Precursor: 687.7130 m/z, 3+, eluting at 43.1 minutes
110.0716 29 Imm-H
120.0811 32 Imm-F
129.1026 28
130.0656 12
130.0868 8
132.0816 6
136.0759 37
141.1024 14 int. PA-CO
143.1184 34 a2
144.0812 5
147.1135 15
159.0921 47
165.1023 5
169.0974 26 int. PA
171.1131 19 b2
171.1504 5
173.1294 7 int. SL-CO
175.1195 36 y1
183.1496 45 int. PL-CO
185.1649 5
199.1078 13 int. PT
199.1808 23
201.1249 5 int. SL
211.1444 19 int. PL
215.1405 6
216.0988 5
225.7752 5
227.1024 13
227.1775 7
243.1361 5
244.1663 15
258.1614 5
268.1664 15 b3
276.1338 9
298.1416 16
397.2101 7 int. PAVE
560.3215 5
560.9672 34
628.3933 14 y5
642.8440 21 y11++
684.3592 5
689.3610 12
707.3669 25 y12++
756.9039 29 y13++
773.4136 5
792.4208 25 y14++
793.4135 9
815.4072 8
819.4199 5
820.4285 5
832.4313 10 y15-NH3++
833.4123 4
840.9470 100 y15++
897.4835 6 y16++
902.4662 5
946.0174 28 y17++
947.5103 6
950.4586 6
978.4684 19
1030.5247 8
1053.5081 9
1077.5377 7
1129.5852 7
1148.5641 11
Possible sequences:
1. AVPLPAVEGSLFHDRPTVR [confident]
Order not fixed by the main ion series: A1-V2, G9-D14, R15-V18

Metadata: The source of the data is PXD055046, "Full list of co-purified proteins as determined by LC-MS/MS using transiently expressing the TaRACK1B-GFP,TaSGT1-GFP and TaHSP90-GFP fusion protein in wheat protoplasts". The sample material stems from Triticum aestivum. Protoplasts harvested 16 h after transfection, lysed, immunoprecipitated on beads, glycine elution; SDS lysis, overnight trypsin digestion, C18 desalting; nanoLC (Easy nLC) Q Exactive LC-MS/MS, data-dependent acquisition. Sample conditions: material: protoplasts; genotype: transient expression of TaSGT1-GFP; treatment: bait TaSGT1-GFP; time: 16 h after transfection; extract: immunoprecipitation eluate. For digestion, trypsin was used. Method used for fragmentation: HCD.